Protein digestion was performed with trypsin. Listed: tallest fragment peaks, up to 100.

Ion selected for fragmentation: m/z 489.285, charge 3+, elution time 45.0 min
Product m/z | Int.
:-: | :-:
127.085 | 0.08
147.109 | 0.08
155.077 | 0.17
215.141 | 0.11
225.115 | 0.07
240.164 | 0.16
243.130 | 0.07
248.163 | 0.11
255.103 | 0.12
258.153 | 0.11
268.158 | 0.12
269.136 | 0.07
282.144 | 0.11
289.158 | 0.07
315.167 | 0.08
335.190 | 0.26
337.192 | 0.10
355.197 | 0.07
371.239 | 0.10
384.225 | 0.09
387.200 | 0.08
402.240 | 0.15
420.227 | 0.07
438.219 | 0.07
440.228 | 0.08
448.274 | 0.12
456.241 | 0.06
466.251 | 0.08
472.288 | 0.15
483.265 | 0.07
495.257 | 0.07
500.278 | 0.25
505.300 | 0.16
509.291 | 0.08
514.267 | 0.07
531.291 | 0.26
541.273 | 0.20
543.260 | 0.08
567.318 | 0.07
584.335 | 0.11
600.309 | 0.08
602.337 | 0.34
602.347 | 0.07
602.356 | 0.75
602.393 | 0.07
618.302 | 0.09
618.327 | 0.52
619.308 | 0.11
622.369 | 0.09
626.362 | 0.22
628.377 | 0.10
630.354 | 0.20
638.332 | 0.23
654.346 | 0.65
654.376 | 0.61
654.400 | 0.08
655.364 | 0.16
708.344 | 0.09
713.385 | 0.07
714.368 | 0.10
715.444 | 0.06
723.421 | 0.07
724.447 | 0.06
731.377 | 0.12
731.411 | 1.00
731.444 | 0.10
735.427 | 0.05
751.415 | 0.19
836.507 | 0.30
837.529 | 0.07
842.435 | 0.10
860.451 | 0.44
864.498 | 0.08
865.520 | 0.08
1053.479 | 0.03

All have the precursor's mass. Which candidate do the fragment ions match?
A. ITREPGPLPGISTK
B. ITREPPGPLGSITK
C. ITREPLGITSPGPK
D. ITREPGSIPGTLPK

Candidate A: ITREPGPLPGISTK.

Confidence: 99%
Explained peaks: b2 at 215.141, y2 at 248.163, y3 at 335.190, internal-PGIS at 355.197, b3 at 371.239, internal-TRE at 387.200, internal-REPG at 440.228, y4 at 448.274, a4 at 472.288, b4-NH3 at 483.265, b4 at 500.278, y5 at 505.300, y6-H2O at 584.335, y6 at 602.347, y12++ at 626.362, b6 at 654.346, y7 at 715.444, a7 at 723.421, b7 at 751.415, a8 at 836.507, b8 at 864.498